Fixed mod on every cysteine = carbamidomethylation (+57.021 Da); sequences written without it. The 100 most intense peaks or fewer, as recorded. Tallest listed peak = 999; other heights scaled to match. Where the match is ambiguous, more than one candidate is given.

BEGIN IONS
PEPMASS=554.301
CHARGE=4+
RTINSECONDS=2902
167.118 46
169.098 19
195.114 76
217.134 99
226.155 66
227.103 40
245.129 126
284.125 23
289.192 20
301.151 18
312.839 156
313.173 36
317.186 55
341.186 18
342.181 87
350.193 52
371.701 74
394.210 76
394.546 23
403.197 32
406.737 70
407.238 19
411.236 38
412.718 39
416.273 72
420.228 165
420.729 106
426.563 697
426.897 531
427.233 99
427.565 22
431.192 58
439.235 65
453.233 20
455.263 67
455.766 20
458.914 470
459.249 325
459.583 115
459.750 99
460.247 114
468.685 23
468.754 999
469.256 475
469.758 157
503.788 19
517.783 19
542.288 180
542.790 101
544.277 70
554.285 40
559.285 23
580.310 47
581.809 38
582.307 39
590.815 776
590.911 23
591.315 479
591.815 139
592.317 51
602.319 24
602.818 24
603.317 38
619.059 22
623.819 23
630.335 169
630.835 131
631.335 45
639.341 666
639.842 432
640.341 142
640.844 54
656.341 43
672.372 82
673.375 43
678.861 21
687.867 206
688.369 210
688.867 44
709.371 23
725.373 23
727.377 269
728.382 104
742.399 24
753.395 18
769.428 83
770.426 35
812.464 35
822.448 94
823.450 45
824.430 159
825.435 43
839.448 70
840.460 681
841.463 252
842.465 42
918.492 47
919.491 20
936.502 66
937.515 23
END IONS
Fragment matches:
- y3, 416.27
- y7, 742.40
- y7^2, 371.70
- y8, 839.45
- y8^2, 420.23
- y9, 936.50
- y9^2, 468.75
- y9^3, 312.84
- y10^2, 542.29
- y11^2, 590.82
- y11^3, 394.21
- y12^2, 639.34
- y12^3, 426.56
- y13^2, 687.87
- y13^3, 458.91
- b2, 169.10
- b6, 580.31
- b7, 727.38
- b8, 840.46
- b10^2, 517.78
- b13^2, 688.37
- y7-17, 725.37
- y9-18, 918.49
- y11-18^2, 581.81
- y11-17^2, 582.31
- y12-18^2, 630.34
- y13-18^2, 678.86
- b7-18, 709.37
- b8-18, 822.45
- a8, 812.46
- PP-28 internal, 167.12
- PP internal, 195.11
- PF-28 internal, 217.13
- PK internal, 226.16
- PE internal, 227.10
- PF internal, 245.13
- PEG internal, 284.13
- PPF internal, 342.18
- PEGF internal, 431.19
- PPPF internal, 439.24
- FLPP internal, 455.26
- PEGFL internal, 544.28
- PKPEGF internal, 656.34
- y9^3 isotope, 313.17
- y11^3 isotope, 394.55
- y8^2 isotope, 420.73
- y12^3 isotope, 426.90
- y12^3 2nd isotope, 427.23
- y12^3 3rd isotope, 427.57
- y13^3 isotope, 459.25
- y13^3 2nd isotope, 459.58
- y9^2 isotope, 469.26
- y9^2 2nd isotope, 469.76
- y10^2 isotope, 542.79
- y11^2 isotope, 591.32
- y11^2 2nd isotope, 591.82
- y11^2 3rd isotope, 592.32
- y12-18^2 isotope, 630.84
- y12-18^2 2nd isotope, 631.34
- y12^2 isotope, 639.84
- y12^2 2nd isotope, 640.34
- y12^2 3rd isotope, 640.84
- b13^2 isotope, 688.87
- b7 isotope, 728.38
- b8-18 isotope, 823.45
- b8 isotope, 841.46
- b8 2nd isotope, 842.47
- y9-18 isotope, 919.49
Candidates, best first:
1. APKPEGFLPPPFPPPGGDR(me)GR(me) (85%)
Monoisotopic mass: 2213.1746 Da; Explained intensity: 89%; Taxon: Homo sapiens; Precursor neutral mass: 2213.175 Da; Residues the ladder does not order: A1-P2, K3-G6, P15-D18, R19-R21

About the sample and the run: Taxonomy: Homo sapiens. Protease for the digest: trypsin. The experiment used HCD for fragmentation.